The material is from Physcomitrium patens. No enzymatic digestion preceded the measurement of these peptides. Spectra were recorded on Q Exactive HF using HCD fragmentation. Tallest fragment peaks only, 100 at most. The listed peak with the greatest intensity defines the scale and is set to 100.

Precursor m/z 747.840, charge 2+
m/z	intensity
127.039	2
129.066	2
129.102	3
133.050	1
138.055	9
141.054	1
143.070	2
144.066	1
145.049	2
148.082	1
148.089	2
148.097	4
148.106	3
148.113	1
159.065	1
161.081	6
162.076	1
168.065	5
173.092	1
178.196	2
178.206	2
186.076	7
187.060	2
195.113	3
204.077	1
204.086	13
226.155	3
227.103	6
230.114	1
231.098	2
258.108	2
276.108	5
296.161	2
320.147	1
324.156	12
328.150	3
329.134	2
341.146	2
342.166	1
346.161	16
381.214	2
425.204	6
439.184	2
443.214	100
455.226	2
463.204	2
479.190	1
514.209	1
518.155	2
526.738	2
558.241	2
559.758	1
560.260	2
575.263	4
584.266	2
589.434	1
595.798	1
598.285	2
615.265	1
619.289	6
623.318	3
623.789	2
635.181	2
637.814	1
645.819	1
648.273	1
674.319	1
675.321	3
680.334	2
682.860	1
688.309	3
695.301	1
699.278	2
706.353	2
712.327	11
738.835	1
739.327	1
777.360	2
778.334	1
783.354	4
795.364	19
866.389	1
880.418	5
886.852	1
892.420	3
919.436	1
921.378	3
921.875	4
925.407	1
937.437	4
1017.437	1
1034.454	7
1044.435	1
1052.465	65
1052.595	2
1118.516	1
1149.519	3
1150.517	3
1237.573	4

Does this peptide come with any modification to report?
Modifications to report: none.

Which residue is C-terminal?
Residue: threonine (T).

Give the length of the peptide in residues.
It has 15 residues.

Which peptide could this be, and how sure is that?
AGEPKDNPAGDPPET
Est. probability: 99%

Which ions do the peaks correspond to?
443.21 y4+
1052.47 b11+
346.16 y3+
324.16 internal PPE
712.33 b7+
1034.45 b11-H2O+
425.20 y4-H2O+
227.10 internal EP
619.29 y12++
880.42 b9+
937.44 b10+
575.26 b12++
783.35 y8+
1237.57 y12+
226.16 internal PK
328.15 y3-H2O+
623.32 internal PKDNPA
1150.52 b12+ 13C
688.31 b14++
195.11 internal PP
1149.52 b12+
623.79 b13++
598.29 b6+
258.11 b3+
526.74 b11++
439.18 internal DPPE
455.23 internal PKDN
558.24 y5+
341.15 internal PAGD
231.10 y2-H2O+
129.07 b2+
739.33 precursor-NH3++
695.30 b7-NH3+
919.44 b10-H2O+
738.84 precursor-H2O++
615.27 y6+
230.11 a3+

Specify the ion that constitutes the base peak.
The ion observed at m/z 443.214 is y4+. It represents the last 4 residues (PPET), charge 1+.